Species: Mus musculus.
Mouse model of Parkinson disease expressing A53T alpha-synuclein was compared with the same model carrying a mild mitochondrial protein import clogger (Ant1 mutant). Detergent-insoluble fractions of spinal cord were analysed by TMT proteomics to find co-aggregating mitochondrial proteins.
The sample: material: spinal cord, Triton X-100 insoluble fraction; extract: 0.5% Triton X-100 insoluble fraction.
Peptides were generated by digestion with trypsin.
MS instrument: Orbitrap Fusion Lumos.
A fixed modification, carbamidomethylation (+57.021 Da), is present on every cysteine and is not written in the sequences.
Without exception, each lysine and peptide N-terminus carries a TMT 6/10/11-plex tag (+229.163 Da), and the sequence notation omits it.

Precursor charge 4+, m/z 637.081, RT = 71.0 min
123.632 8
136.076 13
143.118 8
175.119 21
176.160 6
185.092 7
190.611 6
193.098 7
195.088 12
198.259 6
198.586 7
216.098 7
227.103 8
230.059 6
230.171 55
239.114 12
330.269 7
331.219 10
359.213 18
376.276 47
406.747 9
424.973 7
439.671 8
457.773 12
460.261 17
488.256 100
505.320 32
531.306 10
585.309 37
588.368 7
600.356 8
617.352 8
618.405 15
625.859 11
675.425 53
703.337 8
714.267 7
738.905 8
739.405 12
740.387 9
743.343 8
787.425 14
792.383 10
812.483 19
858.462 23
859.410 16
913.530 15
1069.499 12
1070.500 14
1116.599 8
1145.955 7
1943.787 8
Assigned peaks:
m/z 376.276: y1 +K
m/z 505.320: y2 +E
m/z 618.405: y3 +L
m/z 675.425: y4 +G
m/z 812.483: y5 +H
m/z 406.747: y5^2+
m/z 913.530: y6 +T
m/z 625.859: y9^2+ +HTV
m/z 738.905: y11^2+ +PE
m/z 359.213: b1 +E
m/z 488.256: b2 +E
m/z 585.309: b3 +P
m/z 1069.499: b8
m/z 331.219: a1
m/z 460.261: a2
m/z 195.088: internal HG
m/z 216.098: internal SQ
m/z 227.103: internal EP
m/z 239.114: internal HT
m/z 230.171: cleaved tag
m/z 739.405: y11^2+ isotope
m/z 1070.500: b8 isotope
Putative peptide: EEPPGSQDPEHTVTHGLEK, 99%
Mods: only the fixed ones | Calculated mass: 2544.2862 Da | Share of listed intensity explained: 65% | Bonds covered: 11 of 18 | Protein match: NudC domain-containing protein 3 (Nudcd3, Q8R1N4) | Protein positions: 132-150 | Species: Mus musculus | Neutral mass: 2544.295 Da